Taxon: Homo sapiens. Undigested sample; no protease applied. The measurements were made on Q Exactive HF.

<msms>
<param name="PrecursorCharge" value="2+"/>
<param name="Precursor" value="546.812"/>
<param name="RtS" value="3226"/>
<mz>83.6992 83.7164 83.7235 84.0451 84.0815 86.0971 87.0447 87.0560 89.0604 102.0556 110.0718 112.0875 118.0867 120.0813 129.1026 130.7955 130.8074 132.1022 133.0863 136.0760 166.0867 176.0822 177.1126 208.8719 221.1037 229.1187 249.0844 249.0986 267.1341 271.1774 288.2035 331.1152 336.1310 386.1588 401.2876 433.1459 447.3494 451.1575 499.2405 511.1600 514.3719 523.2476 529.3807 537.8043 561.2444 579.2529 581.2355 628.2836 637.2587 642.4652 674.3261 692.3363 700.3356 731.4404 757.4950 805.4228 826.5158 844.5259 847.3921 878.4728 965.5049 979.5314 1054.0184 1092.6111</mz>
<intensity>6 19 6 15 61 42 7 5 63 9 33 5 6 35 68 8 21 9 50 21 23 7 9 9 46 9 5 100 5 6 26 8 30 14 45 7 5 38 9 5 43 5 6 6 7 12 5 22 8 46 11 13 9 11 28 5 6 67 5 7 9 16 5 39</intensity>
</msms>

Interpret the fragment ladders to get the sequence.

With a charge of 2+, the precursor at m/z 546.812 amounts to 1091.609 Da as a neutral molecule.

Here is the y series, read from the C-terminus and starting from water plus a proton (19.018):
y1 132.1022: +113.0844 = L/I
y2 288.2035: +156.1013 = R
y3 401.2876: +113.0841 = L/I
y4 514.3719: +113.0843 = L/I
y5 642.4652: +128.0933 = K
y6 757.4950: +115.0298 = D
y7 844.5259: +87.0309 = S
The last y ion falls 248.09 short of MH+, which corresponds to a gap, perhaps M(+15.99) + T

b ions, from the N-terminus, starting at a proton (1.007):
b2 249.0986: +248.0913 = a gap, perhaps M(+15.99) + T
b3 336.1310: +87.0324 = S
b4 451.1575: +115.0265 = D
b5 579.2529: +128.0954 = K
b6 692.3363: +113.0834 = L/I
b7 805.4228: +113.0865 = L/I
From: last b ion; to: whole peptide (MH+ - H2O); difference: 269.18 = a gap, perhaps L/I + R

Putting the steps together: {248.0913}SDKLLRL. This is not a full sequence. Mass does not tell L from I, so L stands for either.

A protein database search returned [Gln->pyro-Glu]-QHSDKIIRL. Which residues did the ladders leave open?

- [Gln->pyro-Glu]-QH: calculated 248.091, observed 248.0913
Its calculated mass is 1091.609 Da, and the precursor gives 1091.609.

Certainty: confident, 99%
Assigned peaks: b2 249.10 | y7 844.53 | K-17 immonium 84.08 | a2 221.10 | y5 642.47 | y3 401.29 | y4 514.37 | L/I immonium 86.10 | precursor 1092.61 | b4 451.16 | H immonium 110.07 | b3 336.13 | y6 757.50 | y2 288.20 | a1 84.05 | b6 692.34 | b5 579.25 | b6-18 674.33 | y1 132.10 | b4-18 433.15 | b5-18 561.24 | y7-18 826.52 | precursor-18(2+) 537.80 | y2-17 271.18 | b7 805.42 | R-17 immonium 112.09